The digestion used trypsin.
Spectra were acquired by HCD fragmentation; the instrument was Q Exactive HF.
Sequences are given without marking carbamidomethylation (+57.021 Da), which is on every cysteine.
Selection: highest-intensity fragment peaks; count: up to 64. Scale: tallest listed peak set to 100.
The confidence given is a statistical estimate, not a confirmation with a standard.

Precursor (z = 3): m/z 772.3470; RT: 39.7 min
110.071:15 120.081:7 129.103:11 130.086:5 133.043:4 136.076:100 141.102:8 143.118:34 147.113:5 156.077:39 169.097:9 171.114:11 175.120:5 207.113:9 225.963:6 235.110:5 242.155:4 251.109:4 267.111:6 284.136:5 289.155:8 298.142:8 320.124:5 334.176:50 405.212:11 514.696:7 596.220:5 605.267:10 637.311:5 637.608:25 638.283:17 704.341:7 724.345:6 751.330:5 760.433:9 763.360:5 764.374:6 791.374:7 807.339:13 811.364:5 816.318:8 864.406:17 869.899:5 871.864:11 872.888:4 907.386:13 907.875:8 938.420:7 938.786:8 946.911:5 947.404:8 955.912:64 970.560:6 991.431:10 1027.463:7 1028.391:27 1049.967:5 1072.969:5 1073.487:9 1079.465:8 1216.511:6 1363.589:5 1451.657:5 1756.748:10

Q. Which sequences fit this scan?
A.
1. GIYAPAEYSFHCQSVSSFQH [99%]

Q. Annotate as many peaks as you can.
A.
H immonium: 110.071
F immonium: 120.081
C(cam) immonium: 133.043
Y immonium: 136.076
internal-AP-CO: 141.102
a_2+: 143.118
y_1+: 156.077
internal-AP: 169.097
b_2+: 171.114
internal-YA-CO: 207.113
internal-YA: 235.110
y_4-NH3++: 251.109
y_2-NH3+: 267.111
y_2+: 284.136
internal-PAE: 298.142
b_3+: 334.176
b_4+: 405.212
y_5+: 605.267
y_6+: 704.341
y_7+: 791.374
y_13++: 807.339
y_14++: 871.864
y_15++: 907.386
y_16-H2O++: 946.911
y_16-NH3++: 947.404
y_16++: 955.912
y_17++: 991.431
y_18++: 1072.969
y_9+: 1079.465
y_10+: 1216.511
y_11+: 1363.589

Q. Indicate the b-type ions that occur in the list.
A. b2, b3 and b4.

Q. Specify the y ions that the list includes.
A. y1, y2, y5, y6, y7, y9, y10, y11, y13, y14, y15, y16, y17 and y18.

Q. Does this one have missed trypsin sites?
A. No site was missed.

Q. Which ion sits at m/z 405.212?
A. The annotation at m/z 405.212 is b_4+, which stands for the first 4 residues (GIYA), charge 1+.